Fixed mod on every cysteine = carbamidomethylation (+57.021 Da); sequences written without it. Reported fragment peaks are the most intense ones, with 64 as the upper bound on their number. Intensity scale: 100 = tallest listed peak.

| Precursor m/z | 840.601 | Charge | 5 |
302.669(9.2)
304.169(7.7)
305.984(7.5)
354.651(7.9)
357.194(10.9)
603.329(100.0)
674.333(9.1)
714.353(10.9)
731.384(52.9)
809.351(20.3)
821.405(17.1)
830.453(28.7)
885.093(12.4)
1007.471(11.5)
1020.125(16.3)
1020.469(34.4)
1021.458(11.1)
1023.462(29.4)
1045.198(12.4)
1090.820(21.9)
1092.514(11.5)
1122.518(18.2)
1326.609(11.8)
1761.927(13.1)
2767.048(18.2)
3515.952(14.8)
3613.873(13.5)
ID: SYFFFDGRHNTEKAQEEMAHLLYGADPDVVQPMTVR 60%
Observed mass: 4197.969 Da
Assignments: 357.194 y(6)-H2O 2+, 603.329 y(5), 714.353 y(6)-NH3, 731.384 y(6), 809.351 b(20) 3+, 830.453 y(7), 1020.125 b(26) 3+, 1020.469 b(8), 1090.820 b(28) 3+, 1326.609 b(22) 2+

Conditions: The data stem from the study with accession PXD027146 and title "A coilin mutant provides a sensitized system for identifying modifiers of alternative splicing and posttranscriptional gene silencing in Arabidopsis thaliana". Organism of origin: Arabidopsis thaliana. Conditions of this sample: strain: Col-0; material: seedlings; time: 2 weeks old. Digestion was done with trypsin. The instrument was Q Exactive, and the fragmentation method was HCD.